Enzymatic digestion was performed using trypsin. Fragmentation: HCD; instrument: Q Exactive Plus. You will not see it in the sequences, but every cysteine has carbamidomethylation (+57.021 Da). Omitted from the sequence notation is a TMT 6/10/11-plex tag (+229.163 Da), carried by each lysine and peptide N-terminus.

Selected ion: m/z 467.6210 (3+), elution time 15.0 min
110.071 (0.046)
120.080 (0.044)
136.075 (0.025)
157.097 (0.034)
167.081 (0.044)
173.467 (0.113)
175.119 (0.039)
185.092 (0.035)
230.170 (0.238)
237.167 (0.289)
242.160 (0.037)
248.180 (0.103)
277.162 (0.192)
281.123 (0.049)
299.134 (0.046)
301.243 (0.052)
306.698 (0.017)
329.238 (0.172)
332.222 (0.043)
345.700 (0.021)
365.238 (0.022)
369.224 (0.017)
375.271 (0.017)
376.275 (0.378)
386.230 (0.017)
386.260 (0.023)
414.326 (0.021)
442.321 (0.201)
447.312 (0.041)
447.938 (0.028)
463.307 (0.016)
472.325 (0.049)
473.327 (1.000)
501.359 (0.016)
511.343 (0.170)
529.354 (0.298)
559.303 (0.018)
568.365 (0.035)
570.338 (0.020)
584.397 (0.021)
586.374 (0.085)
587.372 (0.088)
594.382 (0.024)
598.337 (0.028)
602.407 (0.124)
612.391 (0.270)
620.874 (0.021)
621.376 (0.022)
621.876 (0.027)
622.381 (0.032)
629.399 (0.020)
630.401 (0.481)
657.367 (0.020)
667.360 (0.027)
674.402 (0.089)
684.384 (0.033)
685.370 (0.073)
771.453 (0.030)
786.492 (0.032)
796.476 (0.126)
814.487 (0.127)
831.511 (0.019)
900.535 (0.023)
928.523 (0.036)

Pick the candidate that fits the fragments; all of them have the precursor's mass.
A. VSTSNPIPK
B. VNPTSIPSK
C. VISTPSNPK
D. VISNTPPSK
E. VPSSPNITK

Best fit: C
A count of matched b and y ions gives 5 for A, 3 for B, 13 for C, 5 for D and 2 for E.

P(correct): 99%
Peak assignments:
int PS-CO 157.097
int PS-H2O 167.081
int PS 185.092
cleaved tag 230.170
y(2)^2 237.167
int PSN-H2O 281.123
int PSN 299.134
a(1) 301.243
b(1) 329.238
y(1) 376.275
y(5)^2 386.230
a(2) 414.326
b(2) 442.321
y(2) 473.327
a(3) 501.359
b(3)-H2O 511.343
b(3) 529.354
y(3)-NH3 570.338
y(3) 587.372
a(4) 602.407
b(4)-H2O 612.391
b(4) 630.401
y(4) 674.402
y(5) 771.453
a(6) 786.492
b(6)-H2O 796.476
b(6) 814.487
a(7) 900.535
b(7) 928.523